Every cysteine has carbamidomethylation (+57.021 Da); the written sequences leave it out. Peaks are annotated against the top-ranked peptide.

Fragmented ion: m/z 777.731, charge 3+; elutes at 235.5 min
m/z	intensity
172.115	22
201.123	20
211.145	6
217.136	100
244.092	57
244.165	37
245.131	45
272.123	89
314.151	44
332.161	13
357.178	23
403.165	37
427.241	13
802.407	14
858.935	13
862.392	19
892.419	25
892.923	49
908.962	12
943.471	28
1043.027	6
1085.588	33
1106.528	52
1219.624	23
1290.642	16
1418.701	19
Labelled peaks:
* 272.123 = b3
* 314.151 = int(MSL-H2O)
* 332.161 = int(MSL)
* 403.165 = b4
* 802.407 = y16²⁺
* 858.935 = y17²⁺
* 943.471 = y9
* 1106.528 = y10
* 1219.624 = y11
* 1290.642 = y12
* 1418.701 = y14
Best match: AAEMIVLNAGAALYAADHAMSLK (confidence 90%)
Molecular formula: C102H167N27O31S2
Calculated monoisotopic mass: 2330.1763 Da
Intensity explained: 43%
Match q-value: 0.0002
Organism: Pseudomonas putida
Order taken from the database: A1-E3, I5-V6, N8-A9, G10-A11, A15-K23

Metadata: The sample under study is from Pseudomonas putida KT2440. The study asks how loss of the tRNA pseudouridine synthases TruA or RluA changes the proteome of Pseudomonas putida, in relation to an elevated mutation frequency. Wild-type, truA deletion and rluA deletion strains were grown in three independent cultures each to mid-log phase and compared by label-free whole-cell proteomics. Protein cleavage by trypsin. Note that the instrument was LTQ Orbitrap XL.